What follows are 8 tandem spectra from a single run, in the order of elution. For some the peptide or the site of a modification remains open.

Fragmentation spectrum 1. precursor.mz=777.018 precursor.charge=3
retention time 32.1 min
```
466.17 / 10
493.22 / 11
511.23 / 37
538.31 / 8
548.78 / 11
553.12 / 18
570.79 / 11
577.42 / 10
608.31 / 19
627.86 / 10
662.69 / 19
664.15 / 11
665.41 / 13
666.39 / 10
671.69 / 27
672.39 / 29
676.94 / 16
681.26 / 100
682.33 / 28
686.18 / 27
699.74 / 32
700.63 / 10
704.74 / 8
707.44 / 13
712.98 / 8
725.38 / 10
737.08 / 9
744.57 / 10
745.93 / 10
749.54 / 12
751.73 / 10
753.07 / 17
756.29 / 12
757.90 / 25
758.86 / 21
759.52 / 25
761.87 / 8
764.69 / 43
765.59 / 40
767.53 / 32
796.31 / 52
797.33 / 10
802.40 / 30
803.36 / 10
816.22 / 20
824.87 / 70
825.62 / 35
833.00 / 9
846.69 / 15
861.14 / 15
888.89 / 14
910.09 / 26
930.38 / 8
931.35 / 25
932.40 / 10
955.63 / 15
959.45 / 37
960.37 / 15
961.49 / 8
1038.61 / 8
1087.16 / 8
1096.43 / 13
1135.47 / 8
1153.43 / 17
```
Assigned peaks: 553.12 = y4 | 681.26 = y5 +Q | 796.31 = y6 +N(deam) | 959.45 = y7 +Y | 1096.43 = y8 +H | 1153.43 = y9 +G | 627.86 = y10++ +T | 699.74 = y12++ +GS | 764.69 = y13++ +E | 833.00 = y14++ +H | 910.09 = y16++ +PG | 1038.61 = y19++ +GAE | 1087.16 = y20++ +P | 511.23 = b5 | 608.31 = b6 +P | 802.40 = b8 +GH | 931.35 = b9 +E | 466.17 = b9++ | 538.31 = b11++ +GS | 767.53 = b15++ | 824.87 = b16++ +N(deam) | 888.89 = b17++ +Q | 1135.47 = y9-H2O | 493.22 = b5-H2O | 682.33 = y5 13C | 797.33 = y6 13C | 803.36 = b8 13C | 932.40 = b9 13C | 960.37 = y7 13C
Top hit: RPGAEPGHEGSTGHYN(deam)QYSQR (confidence 0.98)
Precursor neutral mass: 2328.032 Da

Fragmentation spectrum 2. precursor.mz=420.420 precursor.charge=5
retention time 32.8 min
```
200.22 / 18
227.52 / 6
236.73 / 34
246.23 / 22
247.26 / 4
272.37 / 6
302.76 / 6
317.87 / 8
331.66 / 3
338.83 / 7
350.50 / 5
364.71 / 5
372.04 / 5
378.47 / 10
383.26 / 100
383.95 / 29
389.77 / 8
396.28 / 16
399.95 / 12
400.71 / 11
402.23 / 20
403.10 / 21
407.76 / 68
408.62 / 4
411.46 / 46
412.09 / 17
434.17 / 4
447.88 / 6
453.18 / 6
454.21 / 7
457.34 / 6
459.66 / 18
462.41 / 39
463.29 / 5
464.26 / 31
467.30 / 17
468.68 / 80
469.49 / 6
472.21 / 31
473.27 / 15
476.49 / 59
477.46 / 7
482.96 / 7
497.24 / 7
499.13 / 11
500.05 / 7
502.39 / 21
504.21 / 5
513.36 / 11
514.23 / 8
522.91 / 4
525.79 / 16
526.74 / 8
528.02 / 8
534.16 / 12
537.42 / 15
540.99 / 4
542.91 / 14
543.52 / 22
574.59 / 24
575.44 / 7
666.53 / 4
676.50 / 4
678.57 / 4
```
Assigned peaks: 246.23 = y2 +AR | 472.21 = y4 +PE | 236.73 = y4++ | 543.52 = y5 +A | 525.79 = y11++ | 574.59 = y12++ +P | 502.39 = b4 | 407.76 = b8++ | 476.49 = b9++ +H | 200.22 = a2
Top hit: (cam)-GLHHSAGPHPPGKGPAAPEAR (confidence 0.45) or GLH(cam)HSAGPHPPGKGPAAPEAR (confidence 0.10) or GLHH(cam)SAGPHPPGKGPAAPEAR (confidence 0.10) or GLHHSAGPH(cam)PPGKGPAAPEAR (confidence 0.05) or anything else (confidence 0.30)
The site of the modification is ambiguous.
Precursor neutral mass: 2097.064 Da

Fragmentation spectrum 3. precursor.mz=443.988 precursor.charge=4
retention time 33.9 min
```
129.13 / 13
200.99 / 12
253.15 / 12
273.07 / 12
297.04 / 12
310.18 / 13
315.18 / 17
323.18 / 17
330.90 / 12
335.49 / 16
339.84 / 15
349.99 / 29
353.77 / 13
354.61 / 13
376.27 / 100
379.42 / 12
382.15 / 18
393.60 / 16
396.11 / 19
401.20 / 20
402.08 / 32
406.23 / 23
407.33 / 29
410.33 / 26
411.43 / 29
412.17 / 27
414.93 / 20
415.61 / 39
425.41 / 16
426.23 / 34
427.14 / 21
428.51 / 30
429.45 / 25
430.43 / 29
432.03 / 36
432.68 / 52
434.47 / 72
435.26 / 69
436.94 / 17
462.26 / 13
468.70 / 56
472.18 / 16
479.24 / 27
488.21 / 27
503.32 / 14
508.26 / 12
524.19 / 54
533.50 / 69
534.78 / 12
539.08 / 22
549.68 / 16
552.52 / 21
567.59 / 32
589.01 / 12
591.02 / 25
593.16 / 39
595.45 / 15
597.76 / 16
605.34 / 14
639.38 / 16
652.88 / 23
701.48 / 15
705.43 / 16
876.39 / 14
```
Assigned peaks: 315.18 = y3 +PAK | 412.17 = y4 +P | 376.27 = y7++ +PGK(cam) | 468.70 = y9++ +GK | 533.50 = y10++ +E | 591.02 = y11++ +D | 705.43 = y13++ +DN | 479.24 = b4 | 593.16 = b5 +N | 589.01 = b11++ | 297.04 = y3-H2O or b5++
Top hit: HLLDNDEGKPGK(cam)PPAK (confidence 0.70) or anything else (confidence 0.30)
Precursor neutral mass: 1771.923 Da

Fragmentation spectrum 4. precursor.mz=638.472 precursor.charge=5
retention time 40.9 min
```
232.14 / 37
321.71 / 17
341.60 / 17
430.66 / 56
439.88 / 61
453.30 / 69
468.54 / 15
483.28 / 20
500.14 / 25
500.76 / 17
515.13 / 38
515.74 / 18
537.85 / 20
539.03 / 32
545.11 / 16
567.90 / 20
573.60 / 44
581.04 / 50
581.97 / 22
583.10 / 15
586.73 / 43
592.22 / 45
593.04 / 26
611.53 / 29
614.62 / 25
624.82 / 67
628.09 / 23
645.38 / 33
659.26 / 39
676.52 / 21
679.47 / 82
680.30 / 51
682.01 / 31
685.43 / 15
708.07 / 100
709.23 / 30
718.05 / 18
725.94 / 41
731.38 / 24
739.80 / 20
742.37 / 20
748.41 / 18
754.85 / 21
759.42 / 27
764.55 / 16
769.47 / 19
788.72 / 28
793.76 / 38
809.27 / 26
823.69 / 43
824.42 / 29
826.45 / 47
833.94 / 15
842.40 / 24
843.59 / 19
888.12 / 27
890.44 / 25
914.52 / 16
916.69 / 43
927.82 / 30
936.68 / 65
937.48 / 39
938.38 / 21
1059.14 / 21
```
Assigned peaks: 232.14 = y2 +GR | 537.85 = y9++ | 679.47 = y12++ +PDA | 823.69 = y15++ +AC(cam)G | 936.68 = y17++ +PE | 624.82 = y17+++ | 321.71 = b5++ | 826.45 = b7 +AL | 659.26 = b10++ +H(cam)C(cam)H | 539.03 = b13+++ +PEA | 916.69 = b15++ +C(cam)G | 611.53 = b15+++ | 682.01 = b17+++ +PD | 809.27 = b7-NH3 | 708.07 = y13++ or b11++ | 888.12 = y16++ or b14++
Top hit: C(cam)EHSQALH(cam)C(cam)HPEAC(cam)GPDATC(cam)VNRPDGR (confidence 0.15) or C(cam)EHSQALHC(cam)H(cam)PEAC(cam)GPDATC(cam)VNRPDGR (confidence 0.15) or anything else (confidence 0.70)
The site of the modification is ambiguous.
Precursor neutral mass: 3187.324 Da

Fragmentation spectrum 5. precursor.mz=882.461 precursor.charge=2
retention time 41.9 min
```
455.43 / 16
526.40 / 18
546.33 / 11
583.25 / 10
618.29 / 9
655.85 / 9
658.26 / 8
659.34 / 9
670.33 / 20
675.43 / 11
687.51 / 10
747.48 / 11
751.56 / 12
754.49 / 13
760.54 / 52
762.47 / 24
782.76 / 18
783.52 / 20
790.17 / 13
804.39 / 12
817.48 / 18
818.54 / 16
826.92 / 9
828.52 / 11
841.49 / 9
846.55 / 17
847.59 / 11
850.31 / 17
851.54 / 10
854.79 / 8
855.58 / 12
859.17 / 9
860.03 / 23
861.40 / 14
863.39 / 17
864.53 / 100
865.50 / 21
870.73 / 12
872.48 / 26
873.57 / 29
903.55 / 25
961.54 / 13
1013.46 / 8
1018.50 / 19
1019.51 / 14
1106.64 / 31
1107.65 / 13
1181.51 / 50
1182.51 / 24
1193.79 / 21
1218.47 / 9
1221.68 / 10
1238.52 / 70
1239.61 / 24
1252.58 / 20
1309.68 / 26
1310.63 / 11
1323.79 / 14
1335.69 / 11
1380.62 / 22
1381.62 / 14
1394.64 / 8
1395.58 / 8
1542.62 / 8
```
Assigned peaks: 675.43 = y5 | 804.39 = y6 +E | 903.55 = y7 +V | 1018.50 = y8 +D | 1181.51 = y9 +Y | 1238.52 = y10 +G | 1309.68 = y11 +A | 1380.62 = y12 +A | 455.43 = b5 | 526.40 = b6 +A | 583.25 = b7 +G | 861.40 = b9 +YD | 658.26 = y5-NH3 | 873.57 = parent-H2O++ | 1019.51 = y8 13C | 1182.51 = y9 13C | 1239.61 = y10 13C | 1310.63 = y11 13C | 1381.62 = y12 13C
Top hit: KALAAAGYDVEK(cam)NNSR (confidence 0.60) or KALAAAGYDVE(cam)KNNSR (confidence 0.10) or anything else (confidence 0.30)
The site of the modification is ambiguous.
Precursor neutral mass: 1762.907 Da

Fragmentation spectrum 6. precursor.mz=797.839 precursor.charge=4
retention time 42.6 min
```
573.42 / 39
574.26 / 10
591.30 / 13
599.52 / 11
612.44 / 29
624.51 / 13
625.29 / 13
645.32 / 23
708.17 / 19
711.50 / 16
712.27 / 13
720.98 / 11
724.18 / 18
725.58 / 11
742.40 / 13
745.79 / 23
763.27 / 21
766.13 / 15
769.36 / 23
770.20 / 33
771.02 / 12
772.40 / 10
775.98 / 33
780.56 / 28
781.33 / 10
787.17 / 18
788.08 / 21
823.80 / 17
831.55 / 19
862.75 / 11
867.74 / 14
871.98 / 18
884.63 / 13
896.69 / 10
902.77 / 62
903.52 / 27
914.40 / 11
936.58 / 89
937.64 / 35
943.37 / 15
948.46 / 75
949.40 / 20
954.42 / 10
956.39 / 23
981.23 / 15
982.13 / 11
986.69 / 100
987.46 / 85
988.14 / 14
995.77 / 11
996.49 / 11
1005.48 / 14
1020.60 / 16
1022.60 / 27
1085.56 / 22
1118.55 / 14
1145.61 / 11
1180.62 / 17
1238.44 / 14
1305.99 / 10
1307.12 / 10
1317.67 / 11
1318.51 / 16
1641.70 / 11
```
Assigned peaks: 1145.61 = y10 | 573.42 = y10++ | 788.08 = y14++ | 823.80 = y15++ +A | 936.58 = y17++ +PE | 902.77 = y24+++ | 770.20 = b6 | 1020.60 = b8 +LH | 1180.62 = b9 +C(cam) | 1317.67 = b10 +H | 772.40 = b12++ +PE | 1022.60 = b17++ | 1238.44 = b21++ | 986.69 = b25+++ | 708.17 = y13++ or b11++ | 948.46 = y25+++ or b24+++ | 771.02 = b6 13C
Top hit: (cam)-C(cam)EHSQALHC(cam)HPEAC(cam)GPDATC(cam)VNRPDGR (confidence 0.30) or C(cam)EH(cam)SQALHC(cam)HPEAC(cam)GPDATC(cam)VNRPDGR (confidence 0.15) or C(cam)EHSQALH(cam)C(cam)HPEAC(cam)GPDATC(cam)VNRPDGR (confidence 0.10) or C(cam)EHSQALHC(cam)H(cam)PEAC(cam)GPDATC(cam)VNRPDGR (confidence 0.05) or anything else (confidence 0.40)
The site of the modification is ambiguous.
Precursor neutral mass: 3187.327 Da

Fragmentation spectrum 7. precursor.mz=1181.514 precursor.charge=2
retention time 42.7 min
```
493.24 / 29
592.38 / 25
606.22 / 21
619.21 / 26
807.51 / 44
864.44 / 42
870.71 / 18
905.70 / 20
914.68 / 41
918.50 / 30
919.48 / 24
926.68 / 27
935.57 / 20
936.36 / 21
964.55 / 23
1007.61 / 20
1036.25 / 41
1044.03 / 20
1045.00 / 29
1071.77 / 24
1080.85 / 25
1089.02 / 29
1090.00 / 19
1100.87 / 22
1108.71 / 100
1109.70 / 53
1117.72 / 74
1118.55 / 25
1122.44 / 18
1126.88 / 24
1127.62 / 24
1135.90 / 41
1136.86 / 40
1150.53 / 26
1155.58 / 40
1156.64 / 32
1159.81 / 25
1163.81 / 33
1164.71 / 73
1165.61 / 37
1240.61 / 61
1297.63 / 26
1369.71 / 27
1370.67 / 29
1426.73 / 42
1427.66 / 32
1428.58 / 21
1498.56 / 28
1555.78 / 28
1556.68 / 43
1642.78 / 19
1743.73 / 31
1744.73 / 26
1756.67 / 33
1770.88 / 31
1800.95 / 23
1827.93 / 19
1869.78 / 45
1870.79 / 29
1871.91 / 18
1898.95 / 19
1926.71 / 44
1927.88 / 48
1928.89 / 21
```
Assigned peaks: 606.22 = y5 | 807.51 = y7 +SN | 936.36 = y8 +E | 1122.44 = y10 +GE | 1743.73 = y15 | 1007.61 = y17++ +RN | 1089.02 = y18++ +Y | 619.21 = b4 | 1240.61 = b9 | 1297.63 = b10 +G | 1426.73 = b11 +E | 1555.78 = b12 +E | 1642.78 = b13 +S | 1756.67 = b14 +N | 1827.93 = b15 +A | 914.68 = b15++ | 1926.71 = b16 +V | 1044.03 = b17++ +C(cam) | 1108.71 = b18++ +E | 1427.66 = b11 13C | 1744.73 = y15 13C | 1927.88 = b16 13C
Top hit: (cam)-KYRNPSNC(cam)YGEESNAVC(cam)EK (confidence 0.45) or K(cam)YRNPSNC(cam)YGEESNAVC(cam)EK (confidence 0.20) or anything else (confidence 0.35)
The site of the modification is ambiguous.
Precursor neutral mass: 2361.013 Da

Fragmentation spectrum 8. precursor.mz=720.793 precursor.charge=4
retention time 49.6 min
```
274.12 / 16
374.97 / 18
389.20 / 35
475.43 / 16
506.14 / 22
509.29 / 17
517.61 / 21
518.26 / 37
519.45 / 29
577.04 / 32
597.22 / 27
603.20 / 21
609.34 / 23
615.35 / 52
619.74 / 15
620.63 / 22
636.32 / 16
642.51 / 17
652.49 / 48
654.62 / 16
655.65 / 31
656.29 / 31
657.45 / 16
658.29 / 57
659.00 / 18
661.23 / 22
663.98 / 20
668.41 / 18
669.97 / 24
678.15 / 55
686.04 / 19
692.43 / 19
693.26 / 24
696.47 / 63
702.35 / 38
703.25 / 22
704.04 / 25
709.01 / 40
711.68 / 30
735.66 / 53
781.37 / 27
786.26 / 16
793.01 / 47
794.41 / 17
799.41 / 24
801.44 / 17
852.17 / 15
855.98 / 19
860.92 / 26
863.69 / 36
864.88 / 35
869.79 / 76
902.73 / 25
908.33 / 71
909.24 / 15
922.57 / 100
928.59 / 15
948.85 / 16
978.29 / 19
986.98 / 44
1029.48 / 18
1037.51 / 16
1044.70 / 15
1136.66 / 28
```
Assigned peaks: 274.12 = y2 +VR | 389.20 = y3 +D | 518.26 = y4 +E | 678.15 = y5 +C(cam) | 908.33 = y7 +DD | 1037.51 = y8 +E | 781.37 = b6 | 735.66 = b12++ | 793.01 = b13++ +D | 922.57 = b16++ +GSD | 615.35 = b16+++ | 986.98 = b17++ +E | 658.29 = b17+++ | 1044.70 = b18++ +D | 869.79 = b22+++ | 661.23 = y5-NH3 | 855.98 = b15-H2O++ | 577.04 = b15+++ or y9++ | 909.24 = y7 13C
Top hit: RHLVC(cam)N(deam)GDKDC(cam)LDGSDEDDC(cam)EDVR (confidence 0.90)
Precursor neutral mass: 2879.143 Da

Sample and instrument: The sample derives from Canis lupus familiaris. Recorded for this sample: strain: MDCK; material: extracellular vesicles from conditioned medium; medium: MEM with 5% exosome-depleted FBS; extract: ultracentrifugation pellet, tryptic digest. The proteins were cleaved with trypsin. The instrument used was LTQ Orbitrap Elite. Fragment m/z values are accurate only to about 0.5.